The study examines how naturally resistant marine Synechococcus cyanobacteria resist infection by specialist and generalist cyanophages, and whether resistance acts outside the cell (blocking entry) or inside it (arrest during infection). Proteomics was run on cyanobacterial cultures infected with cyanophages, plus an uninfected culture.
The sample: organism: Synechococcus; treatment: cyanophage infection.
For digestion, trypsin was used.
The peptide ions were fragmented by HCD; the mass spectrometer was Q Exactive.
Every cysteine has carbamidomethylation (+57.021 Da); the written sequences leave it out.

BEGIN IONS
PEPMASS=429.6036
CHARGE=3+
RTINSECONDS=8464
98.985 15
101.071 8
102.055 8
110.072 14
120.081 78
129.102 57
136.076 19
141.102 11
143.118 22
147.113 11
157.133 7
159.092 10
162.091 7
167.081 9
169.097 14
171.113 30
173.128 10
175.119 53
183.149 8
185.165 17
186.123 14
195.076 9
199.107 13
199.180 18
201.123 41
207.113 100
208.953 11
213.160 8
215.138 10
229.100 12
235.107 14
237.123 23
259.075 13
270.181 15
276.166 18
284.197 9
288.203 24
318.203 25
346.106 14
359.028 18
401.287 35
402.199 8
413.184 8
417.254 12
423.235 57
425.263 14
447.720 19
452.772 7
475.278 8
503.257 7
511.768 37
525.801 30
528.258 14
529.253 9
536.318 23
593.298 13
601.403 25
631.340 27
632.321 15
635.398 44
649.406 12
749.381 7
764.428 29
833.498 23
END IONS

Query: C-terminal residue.
Arginine (R).

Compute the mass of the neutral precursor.
1285.789 Da, from (m/z − 1.00728) × 3.

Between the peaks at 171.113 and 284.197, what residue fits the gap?
With a residue mass of 113.084, leucine or isoleucine (L/I) matches the gap of 113.084.

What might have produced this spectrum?
LGLVAPTPILHR - 98%

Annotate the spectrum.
[(175.119, "y1"), (635.398, "y5"), (171.113, "b2"), (318.203, "y5^2"), (833.498, "y7"), (143.118, "a2"), (110.072, "imm. H"), (425.263, "y3"), (417.254, "y7^2"), (284.197, "b3"), (452.772, "y8^2")]